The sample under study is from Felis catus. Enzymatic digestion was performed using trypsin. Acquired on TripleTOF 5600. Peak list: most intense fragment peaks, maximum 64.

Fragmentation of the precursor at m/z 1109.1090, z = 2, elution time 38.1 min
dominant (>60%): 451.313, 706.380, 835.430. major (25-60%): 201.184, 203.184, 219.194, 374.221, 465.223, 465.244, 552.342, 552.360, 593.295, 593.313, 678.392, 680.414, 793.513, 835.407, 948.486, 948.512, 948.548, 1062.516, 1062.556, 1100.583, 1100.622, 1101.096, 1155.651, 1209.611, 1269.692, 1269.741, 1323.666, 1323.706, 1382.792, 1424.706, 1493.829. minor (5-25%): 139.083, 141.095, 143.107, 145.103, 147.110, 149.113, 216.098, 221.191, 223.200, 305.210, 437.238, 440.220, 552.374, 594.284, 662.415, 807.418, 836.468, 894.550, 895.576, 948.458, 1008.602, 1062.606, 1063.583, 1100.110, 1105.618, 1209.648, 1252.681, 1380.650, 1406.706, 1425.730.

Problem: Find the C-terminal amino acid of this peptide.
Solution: Lysine (K)

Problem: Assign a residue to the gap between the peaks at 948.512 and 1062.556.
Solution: With a residue mass of 114.043, asparagine (N) matches the gap of 114.044.

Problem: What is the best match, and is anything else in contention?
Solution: (+304.21)-C(+57.02)QLEINFNTLQTK(+304.21) (almost certain, 99%)

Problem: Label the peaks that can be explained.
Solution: 451.31 [y_1+] | 552.36 [y_2+] | 680.41 [y_3+] | 793.51 [y_4+] | 894.55 [y_5+] | 1008.60 [y_6+] | 1155.65 [y_7+] | 1269.69 [y_8+] | 1382.79 [y_9+] | 465.24 [b_1+] | 593.30 [b_2+] | 706.38 [b_3+] | 835.43 [b_4+] | 948.51 [b_5+] | 1062.56 [b_6+] | 1209.61 [b_7+] | 1323.67 [b_8+] | 1424.71 [b_9+] | 662.42 [y_3-H2O+] | 1252.68 [y_8-NH3+] | 1493.83 [y_10-H2O+] | 1406.71 [b_9-H2O+] | 437.24 [a_1+] | 678.39 [a_3+] | 1100.11 [precursor-H2O++] | 1100.58 [precursor-NH3++] | 216.10 [internal-NT] | 305.21 [whole tag] | 1100.62 [precursor-H2O++ iso1]

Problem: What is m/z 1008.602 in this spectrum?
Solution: m/z 1008.602 is assigned as y_6+, that is, the last 6 residues (NTLQTK), charge 1+.

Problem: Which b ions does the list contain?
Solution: b1, b2, b3, b4, b5, b6, b7, b8 and b9.